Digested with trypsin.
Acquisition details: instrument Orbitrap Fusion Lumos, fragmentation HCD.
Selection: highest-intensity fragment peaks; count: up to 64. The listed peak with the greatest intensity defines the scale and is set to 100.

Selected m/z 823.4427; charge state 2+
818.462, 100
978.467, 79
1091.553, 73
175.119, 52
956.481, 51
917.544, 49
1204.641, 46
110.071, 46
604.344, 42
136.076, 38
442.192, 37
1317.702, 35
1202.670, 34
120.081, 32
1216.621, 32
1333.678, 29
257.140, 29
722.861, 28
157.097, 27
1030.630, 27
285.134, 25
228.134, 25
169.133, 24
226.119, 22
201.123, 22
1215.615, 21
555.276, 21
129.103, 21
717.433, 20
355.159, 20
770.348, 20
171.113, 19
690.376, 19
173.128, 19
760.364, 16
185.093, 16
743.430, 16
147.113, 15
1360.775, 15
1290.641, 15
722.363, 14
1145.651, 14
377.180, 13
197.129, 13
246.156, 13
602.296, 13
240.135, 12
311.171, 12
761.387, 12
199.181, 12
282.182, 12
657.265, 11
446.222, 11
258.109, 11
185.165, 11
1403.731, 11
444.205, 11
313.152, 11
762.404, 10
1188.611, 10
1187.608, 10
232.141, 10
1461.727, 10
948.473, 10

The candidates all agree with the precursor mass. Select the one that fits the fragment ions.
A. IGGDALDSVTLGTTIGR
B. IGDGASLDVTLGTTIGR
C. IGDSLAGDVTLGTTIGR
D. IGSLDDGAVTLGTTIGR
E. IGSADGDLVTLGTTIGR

(E)
Compare the matched b and y ions: 8 for A, 8 for B, 7 for C, 7 for D and 12 for E.

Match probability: 99%
Peak identities: b2 171.113; y1 175.119; y2 232.141; b3-H2O 240.135; b4-H2O 311.171; b5 444.205; y6 604.344; y7 717.433; y8 818.462; y9 917.544; y10 1030.630; y11 1145.651; y12 1202.670; y13 1317.702
Looks chimeric with: SPQELLC[Carbamidomethyl]GASLISDR (2+, m/z 823.42): b2 185.093; b3 313.152; y3 377.180; b4 442.192; b5 555.276; y6 690.376; y9 978.467; y10 1091.553; y11 1204.641; y12 1333.678